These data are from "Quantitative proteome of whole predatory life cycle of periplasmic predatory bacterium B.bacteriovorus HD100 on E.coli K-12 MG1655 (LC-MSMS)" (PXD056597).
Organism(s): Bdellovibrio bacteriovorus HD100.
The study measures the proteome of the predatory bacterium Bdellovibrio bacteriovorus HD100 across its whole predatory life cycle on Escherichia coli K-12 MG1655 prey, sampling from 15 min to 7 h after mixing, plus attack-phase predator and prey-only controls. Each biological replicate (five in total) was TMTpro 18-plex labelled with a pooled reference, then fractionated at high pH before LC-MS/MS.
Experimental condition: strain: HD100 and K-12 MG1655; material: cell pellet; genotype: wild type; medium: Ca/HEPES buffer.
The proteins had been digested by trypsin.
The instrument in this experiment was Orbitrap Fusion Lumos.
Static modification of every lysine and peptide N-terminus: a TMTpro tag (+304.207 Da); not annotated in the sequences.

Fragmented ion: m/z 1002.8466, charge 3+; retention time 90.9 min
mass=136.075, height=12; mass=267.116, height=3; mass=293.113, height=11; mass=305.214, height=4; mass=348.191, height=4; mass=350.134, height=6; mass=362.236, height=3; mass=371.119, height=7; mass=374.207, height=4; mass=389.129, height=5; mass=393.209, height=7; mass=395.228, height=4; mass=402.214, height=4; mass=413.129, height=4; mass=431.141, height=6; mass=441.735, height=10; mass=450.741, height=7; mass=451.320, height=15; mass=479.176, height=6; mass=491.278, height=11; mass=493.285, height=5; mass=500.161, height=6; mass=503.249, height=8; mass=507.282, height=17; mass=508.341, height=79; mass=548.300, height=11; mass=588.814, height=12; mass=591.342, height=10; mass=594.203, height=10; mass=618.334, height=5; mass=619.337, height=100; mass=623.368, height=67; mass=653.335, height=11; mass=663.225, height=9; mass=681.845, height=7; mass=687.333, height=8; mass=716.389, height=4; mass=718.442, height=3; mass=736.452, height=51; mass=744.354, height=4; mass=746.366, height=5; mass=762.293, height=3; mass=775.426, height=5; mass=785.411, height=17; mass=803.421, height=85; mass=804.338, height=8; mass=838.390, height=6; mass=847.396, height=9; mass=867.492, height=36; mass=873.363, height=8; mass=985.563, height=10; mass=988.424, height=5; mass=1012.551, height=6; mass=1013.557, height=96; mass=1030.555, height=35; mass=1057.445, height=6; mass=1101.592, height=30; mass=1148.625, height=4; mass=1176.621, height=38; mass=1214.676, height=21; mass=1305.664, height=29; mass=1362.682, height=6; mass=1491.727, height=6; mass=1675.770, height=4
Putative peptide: GEGAPSPIYEGEDSVIAYMLDGK, 0.99
Modifications: only the fixed ones
Calculated monoisotopic mass: 3005.5189 Da
Precursor mass error: -0.3 ppm
Explained intensity: 83%
Cleavages seen: 19 of 22
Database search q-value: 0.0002
Protein match: 2-methylcitrate dehydratase (Bd2500, Q6MKA6)
Protein positions: 238-260
Order not shown by the fragments: P7-I8, D13-V15
Assigned peaks:
  451.32 y1
  508.34 y2
  623.37 y3
  736.45 y4
  867.49 y5
  1030.56 y6
  1101.59 y7
  1214.68 y8
  362.24 b1
  491.28 b2
  548.30 b3
  619.34 b4
  716.39 b5
  803.42 b6
  1013.56 b8
  1176.62 b9
  1305.66 b10
  1362.68 b11
  1491.73 b12
  718.44 y4-18
  1012.55 y6-18
  785.41 b6-18
  1675.77 b14-18
  591.34 a4
  775.43 a6
  985.56 a8
  1148.63 a9
  293.11 internal YE
  348.19 internal IAY
  350.13 internal YEG
  374.21 internal PIY
  389.13 internal GEDS
  395.23 internal PSPI
  431.14 internal EGED
  479.18 internal YEGE
  503.25 internal PIYE
  687.33 internal PSPIYE
  136.08 imm Y
  305.21 tag ion